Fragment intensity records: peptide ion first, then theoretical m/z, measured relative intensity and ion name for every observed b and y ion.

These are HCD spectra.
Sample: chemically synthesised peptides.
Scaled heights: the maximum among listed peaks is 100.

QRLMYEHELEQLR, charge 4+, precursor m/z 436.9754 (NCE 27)
175.119	60.4 = y1
199.629	10.4 = b3^2+
285.167	35.4 = b2
288.203	81.2 = y2
398.251	87.5 = b3
416.262	100.0 = y3
462.749	64.6 = y7^2+
479.732	20.8 = b7^2+
527.270	25.0 = y8^2+
529.292	33.3 = b4
544.253	75.0 = b8^2+
545.304	70.8 = y4
600.795	60.4 = b9^2+
608.801	83.3 = y9^2+
658.388	83.3 = y5
665.316	27.1 = b10^2+
674.322	22.9 = y10^2+
787.431	58.3 = y6
924.490	8.3 = y7

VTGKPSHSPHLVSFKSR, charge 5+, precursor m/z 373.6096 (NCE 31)
175.119	41.0 = y1
195.627	2.0 = y3^2+
201.123	10.0 = b2
242.150	2.0 = b5^2+
258.145	7.0 = b3
262.151	32.0 = y2
269.161	13.0 = y4^2+
312.677	13.0 = y5^2+
325.191	5.0 = y8^3+
357.542	9.0 = y9^3+
362.211	7.0 = y6^2+
390.246	31.0 = y3
414.231	3.0 = b12^3+
418.753	6.0 = y7^2+
432.239	10.0 = y11^3+
443.242	2.0 = b13^3+
461.249	7.0 = y12^3+
487.283	34.0 = y8^2+
492.265	6.0 = b14^3+
493.600	22.0 = y13^3+
514.767	3.0 = b10^2+
535.809	21.0 = y9^2+
537.314	26.0 = y4
570.325	4.0 = b6
579.325	12.0 = y10^2+
624.346	100.0 = y5
647.854	6.0 = y11^2+
691.370	11.0 = y12^2+
723.415	64.0 = y6
739.897	8.0 = y13^2+
836.499	33.0 = y7
973.558	6.0 = y8
1070.611	15.0 = y9
1157.643	5.0 = y10

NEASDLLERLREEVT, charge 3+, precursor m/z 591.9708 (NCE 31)
120.066	7.0 = y1
244.093	17.0 = b2
315.130	4.0 = b3
451.756	2.0 = y7^2+
516.278	2.0 = y8^2+
572.820	6.0 = y9^2+
629.362	14.0 = y10^2+
686.875	12.0 = y11^2+
730.391	53.0 = y12^2+
765.910	100.0 = y13^2+
830.431	12.0 = y14^2+

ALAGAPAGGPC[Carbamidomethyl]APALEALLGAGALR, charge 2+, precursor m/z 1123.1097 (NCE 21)
175.119	5.0 = y1
288.203	2.0 = y2
313.187	3.0 = b4
359.240	1.0 = y3
384.224	20.0 = b5
416.262	9.0 = y4
481.277	3.0 = b6
487.299	2.0 = y5
544.320	16.0 = y6
552.314	11.0 = b7
609.336	9.0 = b8
657.404	6.0 = y7
666.357	14.0 = b9
770.488	3.0 = y8
841.525	3.0 = y9
847.456	1.0 = y18^2+
923.440	2.0 = b11
931.501	100.0 = y20^2+
967.020	6.0 = y21^2+
970.568	3.0 = y10
994.477	12.0 = b12
995.531	15.0 = y22^2+
1031.049	11.0 = y23^2+
1083.652	2.0 = y11
1251.742	13.0 = y13
1275.651	2.0 = b15
1322.779	2.0 = y14
1579.862	7.0 = y16
1588.815	1.0 = b18
1636.884	4.0 = y17
1693.905	5.0 = y18
1701.899	3.0 = b19
1861.995	7.0 = y20

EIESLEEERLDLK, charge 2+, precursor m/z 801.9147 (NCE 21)
147.113	13.0 = y1
243.134	4.0 = b2
260.197	100.0 = y2
372.177	3.0 = b3
616.330	14.0 = y10^2+
644.409	6.0 = y5
672.320	6.0 = b11^2+
680.851	10.0 = y11^2+
737.393	13.0 = y12^2+
902.494	7.0 = y7
1031.537	15.0 = y8
1231.653	5.0 = y10
1343.633	71.0 = b11
1456.717	11.0 = b12

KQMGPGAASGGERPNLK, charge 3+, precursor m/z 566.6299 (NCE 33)
147.113	47.2 = y1
257.161	13.2 = b2
260.197	9.4 = y2
314.200	5.7 = y5^2+
388.201	9.4 = b3
407.233	11.3 = y7^2+
435.743	13.2 = y8^2+
445.223	7.6 = b4
471.293	13.2 = y4
479.259	22.6 = y9^2+
514.778	18.9 = y10^2+
550.296	11.3 = y11^2+
578.807	32.1 = y12^2+
599.297	22.6 = b6
627.333	77.4 = y13^2+
655.844	100.0 = y14^2+
670.334	35.9 = b7
721.364	86.8 = y15^2+
741.371	15.1 = b8
776.388	45.3 = b16^2+
785.394	24.5 = y16^2+
813.458	24.5 = y7
870.479	54.7 = y8
957.511	79.3 = y9
1028.548	52.9 = y10
1099.585	5.7 = y11
1156.607	11.3 = y12
1253.660	7.6 = y13
1310.681	11.3 = y14